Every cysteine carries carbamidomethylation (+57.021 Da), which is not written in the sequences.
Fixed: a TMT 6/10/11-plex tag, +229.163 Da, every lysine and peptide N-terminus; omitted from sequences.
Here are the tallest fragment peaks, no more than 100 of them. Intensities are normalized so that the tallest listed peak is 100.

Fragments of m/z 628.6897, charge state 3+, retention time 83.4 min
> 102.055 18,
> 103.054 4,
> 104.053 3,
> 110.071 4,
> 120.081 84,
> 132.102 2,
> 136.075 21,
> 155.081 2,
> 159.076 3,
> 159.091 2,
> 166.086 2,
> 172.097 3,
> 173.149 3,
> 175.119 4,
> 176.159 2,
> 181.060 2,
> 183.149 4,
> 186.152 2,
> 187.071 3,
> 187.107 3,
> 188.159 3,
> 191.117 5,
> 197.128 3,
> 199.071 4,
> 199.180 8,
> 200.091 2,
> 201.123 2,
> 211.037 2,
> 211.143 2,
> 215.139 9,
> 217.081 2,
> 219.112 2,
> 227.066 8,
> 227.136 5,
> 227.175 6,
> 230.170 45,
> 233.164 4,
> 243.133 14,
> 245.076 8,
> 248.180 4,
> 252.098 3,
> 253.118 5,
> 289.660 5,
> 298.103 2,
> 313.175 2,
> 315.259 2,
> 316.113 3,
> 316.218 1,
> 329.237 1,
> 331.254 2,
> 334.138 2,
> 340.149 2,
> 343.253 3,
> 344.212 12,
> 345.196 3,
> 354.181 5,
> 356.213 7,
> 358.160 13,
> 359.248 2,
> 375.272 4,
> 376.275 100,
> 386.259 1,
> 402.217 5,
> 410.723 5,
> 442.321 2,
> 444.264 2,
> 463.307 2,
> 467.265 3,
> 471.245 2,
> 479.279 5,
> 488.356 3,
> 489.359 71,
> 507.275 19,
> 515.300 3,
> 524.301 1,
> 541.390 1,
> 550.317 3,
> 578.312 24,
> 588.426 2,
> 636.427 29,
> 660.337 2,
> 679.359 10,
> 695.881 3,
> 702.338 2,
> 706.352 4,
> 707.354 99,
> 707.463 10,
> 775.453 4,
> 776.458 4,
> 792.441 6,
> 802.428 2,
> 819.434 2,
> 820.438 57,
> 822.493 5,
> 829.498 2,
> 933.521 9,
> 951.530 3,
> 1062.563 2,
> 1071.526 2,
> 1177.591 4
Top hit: NYAELLEDAFLK - 0.99
Modified residues: only the fixed ones; Precursor mass error: +1.4 ppm; Intensity explained: 82%; Cleavages seen: 11 of 11; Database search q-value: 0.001; Neutral mass: 1883.047 Da; Stretches of unproven order: none
Labelled peaks: 102.06 = imm E, 120.08 = imm F, 136.08 = imm Y, 159.08 = internal DA-CO, 187.07 = internal DA, 191.12 = internal AF-CO, 199.18 = internal LL-CO, 215.14 = internal EL-CO, 217.08 = internal ED-CO, 219.11 = internal AF, 227.07 = internal ED-H2O, 227.18 = internal LL, 230.17 = intact tag, 243.13 = internal EL, 245.08 = internal ED, 298.10 = internal EDA-H2O, 316.11 = internal EDA, 316.22 = a1+, 334.14 = internal DAF, 340.15 = internal LED-H2O, 344.21 = b1+, 358.16 = internal LED, 359.25 = y1-NH3+, 376.28 = y1+, 467.27 = y6-H2O++, 471.25 = internal LLED, 479.28 = a2+, 489.36 = y2+, 507.28 = b2+, 524.30 = y7-NH3++, 550.32 = a3+, 578.31 = b3+, 636.43 = y3+, 679.36 = a4+, 707.35 = b4+, 707.46 = y4+, 792.44 = a5+, 802.43 = b5-H2O+, 820.44 = b5+, 822.49 = y5+, 933.52 = b6+, 951.53 = y6+, 1062.56 = b7+, 1177.59 = b8+

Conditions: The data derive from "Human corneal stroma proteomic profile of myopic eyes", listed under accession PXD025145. organism=Homo sapiens. Recorded for this sample: run type: fraction series; material: corneal stroma tissue (surgical lenticule); clinical group: myopia; tmt channels: low myopia (3 pools) and high myopia (3 pools); fraction: fraction 8. Proteolysis was carried out with trypsin. Which instrument and fragmentation? Q Exactive and HCD.